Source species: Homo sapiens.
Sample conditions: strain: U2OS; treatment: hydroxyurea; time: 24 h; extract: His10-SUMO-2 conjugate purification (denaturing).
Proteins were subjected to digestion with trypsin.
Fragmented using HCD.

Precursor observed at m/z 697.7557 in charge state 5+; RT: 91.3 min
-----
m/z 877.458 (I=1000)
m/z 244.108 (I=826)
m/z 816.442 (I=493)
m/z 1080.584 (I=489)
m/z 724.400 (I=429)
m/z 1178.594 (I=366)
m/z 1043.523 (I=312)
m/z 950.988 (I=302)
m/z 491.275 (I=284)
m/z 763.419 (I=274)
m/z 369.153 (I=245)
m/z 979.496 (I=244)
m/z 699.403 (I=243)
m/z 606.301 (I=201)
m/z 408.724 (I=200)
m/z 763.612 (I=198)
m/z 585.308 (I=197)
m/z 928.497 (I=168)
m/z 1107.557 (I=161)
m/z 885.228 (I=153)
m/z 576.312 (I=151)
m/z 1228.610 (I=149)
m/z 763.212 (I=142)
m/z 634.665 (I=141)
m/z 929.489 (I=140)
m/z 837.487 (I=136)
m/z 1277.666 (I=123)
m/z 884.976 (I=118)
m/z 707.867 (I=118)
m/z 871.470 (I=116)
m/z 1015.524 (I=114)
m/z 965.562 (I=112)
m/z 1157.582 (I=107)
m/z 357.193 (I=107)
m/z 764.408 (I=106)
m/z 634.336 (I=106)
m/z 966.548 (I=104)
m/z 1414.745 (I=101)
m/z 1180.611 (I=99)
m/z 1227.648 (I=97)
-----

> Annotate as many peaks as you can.
491.275 → y4
606.301 → y5 +D
816.442 → y7 +PL
408.724 → y7²⁺
979.496 → y8 +Y
1107.557 → y9 +Q
1178.594 → y10 +A
1277.666 → y11 +V
1414.745 → y12 +H
707.867 → y12²⁺
764.408 → y13²⁺ +I
877.458 → y15²⁺ +PE
585.308 → y15³⁺
950.988 → y16²⁺ +F
634.336 → y16³⁺
1043.523 → y19²⁺ +GGA
244.108 → b2 +GW
357.193 → b3 +I
965.562 → b8
1080.584 → b9 +D
1227.648 → b10 +F
1180.611 → b22-H2O²⁺
576.312 → int. PEIHV
724.400 → int. PRLLED
634.665 → y16³⁺+i

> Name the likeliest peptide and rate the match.
GWIPRLLEDFGDGGAFPEIHVAQYPLDMGRK, 0.99